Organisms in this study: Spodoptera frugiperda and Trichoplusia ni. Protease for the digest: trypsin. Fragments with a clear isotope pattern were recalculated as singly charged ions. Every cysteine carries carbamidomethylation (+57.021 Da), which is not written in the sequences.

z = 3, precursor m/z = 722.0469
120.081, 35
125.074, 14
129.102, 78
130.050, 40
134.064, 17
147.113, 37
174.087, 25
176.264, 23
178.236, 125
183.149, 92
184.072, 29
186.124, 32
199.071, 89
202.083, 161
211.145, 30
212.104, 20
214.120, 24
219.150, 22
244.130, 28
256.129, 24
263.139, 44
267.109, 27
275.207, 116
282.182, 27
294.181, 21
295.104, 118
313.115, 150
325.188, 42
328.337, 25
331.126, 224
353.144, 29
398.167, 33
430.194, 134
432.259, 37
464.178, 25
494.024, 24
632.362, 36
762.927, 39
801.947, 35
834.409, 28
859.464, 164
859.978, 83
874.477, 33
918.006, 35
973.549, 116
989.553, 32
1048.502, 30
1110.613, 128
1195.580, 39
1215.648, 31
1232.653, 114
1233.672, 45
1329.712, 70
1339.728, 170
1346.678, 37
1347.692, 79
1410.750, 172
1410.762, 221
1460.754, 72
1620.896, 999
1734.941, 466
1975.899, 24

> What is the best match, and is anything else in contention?
- [+42.0106]-SSNVNPLAGTAHLLDELDKK (very strong)

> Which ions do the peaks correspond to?
m/z 129.10: y1-H2O
m/z 130.05: b1
m/z 147.11: y1
m/z 174.09: internal SN-CO
m/z 183.15: internal PL-CO
m/z 184.07: internal SN-H2O
m/z 186.12: internal NV-CO
m/z 199.07: b2-H2O
m/z 202.08: internal SN
m/z 211.15: internal PL
m/z 212.10: internal NP
m/z 214.12: internal NV
m/z 244.13: internal DK
m/z 275.21: y2
m/z 282.18: internal PLA
m/z 313.12: b3-H2O
m/z 325.19: internal NPL
m/z 331.13: b3
m/z 430.19: b4
m/z 632.36: y5
m/z 801.95: y15-H2O++
m/z 859.46: y16-NH3++
m/z 973.55: y8
m/z 1110.61: y9
m/z 1339.73: y12
m/z 1410.76: y13
m/z 1620.90: y15
m/z 1734.94: y16

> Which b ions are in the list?
b1, b3 and b4.

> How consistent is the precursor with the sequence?
Error +0.8 ppm vs. calculated m/z 722.0463.

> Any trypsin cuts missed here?
Uncut after K19; total 1.

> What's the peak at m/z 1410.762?
The signal at m/z 1410.762 is annotated y13: the last 13 residues (AGTAHLLDELDKK), charge 1+.